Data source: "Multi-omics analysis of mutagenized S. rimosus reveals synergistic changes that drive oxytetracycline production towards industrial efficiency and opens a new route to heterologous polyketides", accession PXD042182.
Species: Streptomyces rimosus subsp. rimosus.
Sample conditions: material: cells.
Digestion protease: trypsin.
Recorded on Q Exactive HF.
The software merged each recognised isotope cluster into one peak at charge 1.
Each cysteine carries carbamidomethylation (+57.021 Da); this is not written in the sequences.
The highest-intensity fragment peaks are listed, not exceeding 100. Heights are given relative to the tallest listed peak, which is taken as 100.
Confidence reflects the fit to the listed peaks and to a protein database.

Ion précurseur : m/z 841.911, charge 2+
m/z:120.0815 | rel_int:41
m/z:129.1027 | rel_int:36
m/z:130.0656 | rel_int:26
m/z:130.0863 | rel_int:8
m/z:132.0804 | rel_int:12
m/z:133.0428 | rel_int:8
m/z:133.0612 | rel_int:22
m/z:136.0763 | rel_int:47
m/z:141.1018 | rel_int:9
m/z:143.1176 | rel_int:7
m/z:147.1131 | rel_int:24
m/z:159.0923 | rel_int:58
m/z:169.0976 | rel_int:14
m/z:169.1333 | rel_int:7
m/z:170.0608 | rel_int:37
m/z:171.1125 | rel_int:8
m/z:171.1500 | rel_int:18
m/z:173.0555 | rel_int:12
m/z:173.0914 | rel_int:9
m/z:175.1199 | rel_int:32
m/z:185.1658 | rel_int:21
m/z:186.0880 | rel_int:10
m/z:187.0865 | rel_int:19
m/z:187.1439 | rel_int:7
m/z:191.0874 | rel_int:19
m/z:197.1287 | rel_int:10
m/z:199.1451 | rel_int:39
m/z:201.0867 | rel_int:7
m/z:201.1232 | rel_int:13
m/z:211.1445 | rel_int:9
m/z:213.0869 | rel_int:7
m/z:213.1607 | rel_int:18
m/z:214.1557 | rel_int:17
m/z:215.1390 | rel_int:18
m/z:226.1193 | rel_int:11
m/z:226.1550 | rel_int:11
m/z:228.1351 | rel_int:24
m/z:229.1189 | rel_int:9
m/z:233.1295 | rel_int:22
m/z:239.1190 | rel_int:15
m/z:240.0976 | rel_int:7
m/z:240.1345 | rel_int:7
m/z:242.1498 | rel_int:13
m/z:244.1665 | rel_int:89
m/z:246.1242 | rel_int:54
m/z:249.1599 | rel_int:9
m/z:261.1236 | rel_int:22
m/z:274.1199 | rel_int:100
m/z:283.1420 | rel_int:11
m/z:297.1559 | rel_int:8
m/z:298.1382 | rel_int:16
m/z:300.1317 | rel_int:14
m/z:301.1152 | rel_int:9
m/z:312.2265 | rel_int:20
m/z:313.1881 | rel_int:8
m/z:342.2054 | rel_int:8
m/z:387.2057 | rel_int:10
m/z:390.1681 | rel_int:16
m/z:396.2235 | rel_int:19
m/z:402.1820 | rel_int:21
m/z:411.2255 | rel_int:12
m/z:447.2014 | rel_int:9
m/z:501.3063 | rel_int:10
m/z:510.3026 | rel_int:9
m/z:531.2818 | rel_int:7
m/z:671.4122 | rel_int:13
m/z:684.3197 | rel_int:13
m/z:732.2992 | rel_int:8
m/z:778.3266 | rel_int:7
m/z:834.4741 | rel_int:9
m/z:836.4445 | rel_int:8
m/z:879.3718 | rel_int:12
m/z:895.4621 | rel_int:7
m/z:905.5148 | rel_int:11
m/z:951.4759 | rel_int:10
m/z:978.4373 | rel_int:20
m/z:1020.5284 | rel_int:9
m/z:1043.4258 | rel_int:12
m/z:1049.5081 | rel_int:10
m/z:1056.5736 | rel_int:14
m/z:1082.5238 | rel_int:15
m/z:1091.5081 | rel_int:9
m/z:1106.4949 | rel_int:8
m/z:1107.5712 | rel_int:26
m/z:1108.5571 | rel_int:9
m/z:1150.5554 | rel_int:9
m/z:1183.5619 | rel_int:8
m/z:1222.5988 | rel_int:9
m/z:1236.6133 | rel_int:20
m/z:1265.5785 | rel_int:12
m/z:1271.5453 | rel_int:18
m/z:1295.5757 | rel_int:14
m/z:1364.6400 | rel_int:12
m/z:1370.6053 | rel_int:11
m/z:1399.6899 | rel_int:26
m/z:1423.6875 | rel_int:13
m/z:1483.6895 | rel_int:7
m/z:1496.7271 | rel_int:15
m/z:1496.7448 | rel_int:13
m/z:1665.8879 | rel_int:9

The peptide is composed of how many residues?
Number of residues: 15.

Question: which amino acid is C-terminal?
Lysine (K).

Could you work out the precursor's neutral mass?
1681.807 Da, i.e. (m/z − 1.00728) × 2.

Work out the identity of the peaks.
147.1131: y1 +K, 244.1665: y2 +P, 501.3063: y5 +SGL, 671.4122: y7 +GL, 834.4741: y8 +Y, 905.5148: y9 +A, 1020.5284: y10 +D, 1107.5712: y11 +S, 1236.6133: y12 +E, 1399.6899: y13 +Y, 1496.7271: y14 +P, 447.2014: b3 +WPY, 129.1027: y1-H2O, 130.0863: y1-NH3, 226.1550: y2-H2O, 390.1681: int. PYE, 136.0763: imm. Y, 159.0923: imm. W

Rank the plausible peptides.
{"WPYESDAYGLSGLPK": "highly likely"}

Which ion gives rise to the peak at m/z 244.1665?
m/z 244.1665 represents y2, namely the last 2 residues (PK), charge 1+.

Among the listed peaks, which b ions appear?
b3.

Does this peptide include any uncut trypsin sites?
Missed sites: 0.

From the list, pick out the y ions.
y1, y2, y5, y7, y8, y9, y10, y11, y12, y13 and y14.